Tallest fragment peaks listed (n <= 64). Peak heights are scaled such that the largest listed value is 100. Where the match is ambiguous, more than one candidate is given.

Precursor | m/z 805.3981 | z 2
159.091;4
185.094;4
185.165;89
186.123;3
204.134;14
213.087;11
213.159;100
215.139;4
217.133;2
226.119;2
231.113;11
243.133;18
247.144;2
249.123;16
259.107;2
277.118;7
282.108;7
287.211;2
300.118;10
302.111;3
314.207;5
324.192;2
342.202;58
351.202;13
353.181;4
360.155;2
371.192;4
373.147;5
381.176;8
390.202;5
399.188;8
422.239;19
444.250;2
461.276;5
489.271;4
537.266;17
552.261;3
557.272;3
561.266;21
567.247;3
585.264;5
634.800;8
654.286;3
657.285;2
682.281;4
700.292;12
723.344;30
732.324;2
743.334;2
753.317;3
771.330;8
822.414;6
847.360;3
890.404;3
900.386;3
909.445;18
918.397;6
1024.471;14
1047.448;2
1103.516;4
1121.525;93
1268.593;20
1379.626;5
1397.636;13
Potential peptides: {"VLEFPDSVWDAFGK": "confident"}
PTMs: none | Monoisotopic mass: 1608.7824 Da | Cleavages seen: 11 of 13 | Protein match: Bacterial extracellular solute-binding protein, family 7 (SPO2573, Q5LQB9) | Protein positions: 299-312 | Organism: Ruegeria pomeroyi | Precursor neutral mass: 1608.782 Da | Order taken from the database: V1-L2, G13-K14
Matched peaks: [(213.159, "b2"), (1121.525, "y10"), (185.165, "a2"), (342.202, "b3"), (723.344, "y6"), (561.266, "y10²⁺"), (1268.593, "y11"), (422.239, "y4"), (909.445, "y8"), (243.133, "int LE"), (537.266, "y5"), (249.123, "int EF-CO"), (204.134, "y2"), (1024.471, "y9"), (1397.636, "y12"), (351.202, "y3"), (700.292, "int PDSVWD"), (213.087, "int PD"), (300.118, "int PDS"), (634.800, "y11²⁺"), (399.188, "int PDSV"), (277.118, "int EF"), (282.108, "int PDS-H2O"), (822.414, "y7"), (390.202, "int LEF"), (1379.626, "y12-H2O"), (461.276, "a4"), (373.147, "int WDA"), (314.207, "a3"), (585.264, "int PDSVW"), (1103.516, "y10-H2O"), (215.139, "int LE-CO"), (489.271, "b4"), (159.091, "W immonium"), (185.094, "int PD-CO"), (552.261, "y10-H2O²⁺"), (302.111, "int WD"), (186.123, "y2-H2O"), (324.192, "b3-H2O"), (360.155, "int FPD"), (259.107, "int EF-H2O")]

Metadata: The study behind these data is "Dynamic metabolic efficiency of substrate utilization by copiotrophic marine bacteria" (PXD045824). The study's record names Alteromonas macleodii and Ruegeria pomeroyi DSS-3. Proteins were subjected to digestion with trypsin. For these measurements the instrument was Orbitrap Fusion.